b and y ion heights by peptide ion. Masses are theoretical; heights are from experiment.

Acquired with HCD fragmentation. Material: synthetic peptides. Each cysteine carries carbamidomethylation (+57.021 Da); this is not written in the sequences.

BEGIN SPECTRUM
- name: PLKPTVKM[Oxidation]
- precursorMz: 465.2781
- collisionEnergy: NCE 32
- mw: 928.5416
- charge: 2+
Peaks
[166.053,420] = y1+
[211.144,310] = b2+
[294.148,360] = y2+
[296.162,40] = y5++
[339.239,130] = b3+
[360.210,160] = y6++
[382.755,40] = b7++
[393.217,120] = y3+
[416.752,20] = y7++
[494.264,70] = y4+
[537.340,20] = b5+
[591.317,1000] = y5+
[636.408,90] = b6+
[719.412,310] = y6+
[764.503,20] = b7+
[832.496,100] = y7+
END SPECTRUM

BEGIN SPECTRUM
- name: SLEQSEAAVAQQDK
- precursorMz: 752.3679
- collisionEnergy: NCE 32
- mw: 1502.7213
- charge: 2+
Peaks
[147.113,50] = y1+
[201.123,490] = b2+
[262.140,130] = y2+
[330.166,210] = b3+
[390.198,200] = y3+
[458.225,130] = b4+
[518.257,240] = y4+
[545.257,60] = b5+
[587.789,20] = y11++
[589.294,1000] = y5+
[652.310,20] = y12++
[674.299,20] = b6+
[688.362,530] = y6+
[745.336,40] = b7+
[759.400,600] = y7+
[816.373,40] = b8+
[830.437,670] = y8+
[915.442,30] = b9+
[959.479,380] = y9+
[1046.511,750] = y10+
[1174.570,210] = y11+
[1303.612,130] = y12+
END SPECTRUM

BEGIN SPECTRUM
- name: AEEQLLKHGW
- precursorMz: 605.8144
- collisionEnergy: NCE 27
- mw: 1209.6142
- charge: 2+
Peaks
[201.087,1000] = b2+
[205.097,125] = y1+
[262.119,500] = y2+
[330.130,312] = b3+
[399.178,938] = y3+
[441.253,188] = y7++
[458.188,312] = b4+
[475.259,125] = b8++
[503.769,562] = b9++
[505.775,1000] = y8++
[527.273,688] = y4+
[570.296,438] = y9++
[571.272,375] = b5+
[640.357,875] = y5+
[684.356,188] = b6+
[753.441,625] = y6+
[881.499,250] = y7+
[1006.532,62] = b9+
[1010.542,375] = y8+
END SPECTRUM

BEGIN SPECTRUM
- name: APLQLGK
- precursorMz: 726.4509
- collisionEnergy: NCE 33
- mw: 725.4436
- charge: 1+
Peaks
[147.113,60] = y1+
[169.097,280] = b2+
[204.134,190] = y2+
[282.181,290] = b3+
[317.218,430] = y3+
[410.240,1000] = b4+
[445.277,330] = y4+
[523.324,380] = b5+
[558.361,130] = y5+
[580.345,120] = b6+
[655.414,330] = y6+
END SPECTRUM

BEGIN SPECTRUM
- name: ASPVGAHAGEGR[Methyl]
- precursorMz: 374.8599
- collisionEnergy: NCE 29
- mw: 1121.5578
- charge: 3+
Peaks
[159.076,300] = b2+
[189.135,180] = y1+
[246.156,220] = y2+
[320.662,590] = y6++
[356.180,120] = y7++
[375.199,330] = y3+
[384.691,1000] = y8++
[432.220,740] = y4+
[434.225,900] = y9++
[439.212,60] = b10++
[482.752,260] = y10++
[483.256,280] = b6+
[503.257,790] = y5+
[640.316,270] = y6+
[711.353,50] = y7+
[768.375,390] = y8+
[867.443,40] = y9+
END SPECTRUM

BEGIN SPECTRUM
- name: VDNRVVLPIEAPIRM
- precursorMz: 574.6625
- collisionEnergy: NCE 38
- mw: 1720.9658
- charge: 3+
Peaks
[150.058,20] = y1+
[215.103,20] = b2+
[243.127,30] = b4++
[258.652,160] = y4++
[292.661,50] = b5++
[306.159,60] = y2+
[342.195,40] = b6++
[398.737,30] = b7++
[419.243,70] = y3+
[447.264,120] = b8++
[463.760,70] = y8++
[485.247,210] = b4+
[516.296,580] = y4+
[568.327,20] = b10++
[584.315,320] = b5+
[587.333,620] = y5+
[683.383,550] = b6+
[716.376,1000] = y6+
[754.443,40] = y13++
[796.468,860] = b7+
[829.460,270] = y7+
[893.520,10] = b8+
[926.513,370] = y8+
[1006.604,60] = b9+
[1039.597,20] = y9+
[1135.647,40] = b10+
END SPECTRUM

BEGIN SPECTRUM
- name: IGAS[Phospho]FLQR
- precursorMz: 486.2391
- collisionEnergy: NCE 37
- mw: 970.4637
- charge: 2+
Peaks
[171.113,850] = b2+
[175.119,1000] = y1+
[242.150,130] = b3+
[303.178,580] = y2+
[416.262,830] = y3+
[563.330,710] = y4+
[858.387,140] = y7+
END SPECTRUM

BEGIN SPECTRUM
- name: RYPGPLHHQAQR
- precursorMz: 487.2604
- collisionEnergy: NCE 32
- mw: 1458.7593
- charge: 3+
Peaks
[175.119,267] = y1+
[320.172,1000] = b2+
[374.215,267] = y3+
[388.699,333] = y6++
[411.224,233] = b7++
[474.246,400] = b4+
[479.754,167] = b8++
[502.273,733] = y4+
[543.783,233] = b9++
[570.805,233] = y10++
[571.299,133] = b5+
[579.302,133] = b10++
[639.332,967] = y5+
[684.383,733] = b6+
[776.391,233] = y6+
[821.442,633] = b7+
END SPECTRUM

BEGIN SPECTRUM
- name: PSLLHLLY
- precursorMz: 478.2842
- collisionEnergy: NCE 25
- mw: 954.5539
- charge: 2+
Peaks
[182.081,280] = y1+
[185.092,130] = b2+
[274.663,180] = b5++
[295.165,440] = y2+
[298.176,70] = b3+
[331.205,1000] = b6++
[387.747,840] = b7++
[408.249,50] = y3+
[411.260,60] = b4+
[545.308,130] = y4+
[548.319,410] = b5+
[658.392,90] = y5+
[661.403,730] = b6+
[771.476,180] = y6+
[774.487,290] = b7+
[858.508,400] = y7+
END SPECTRUM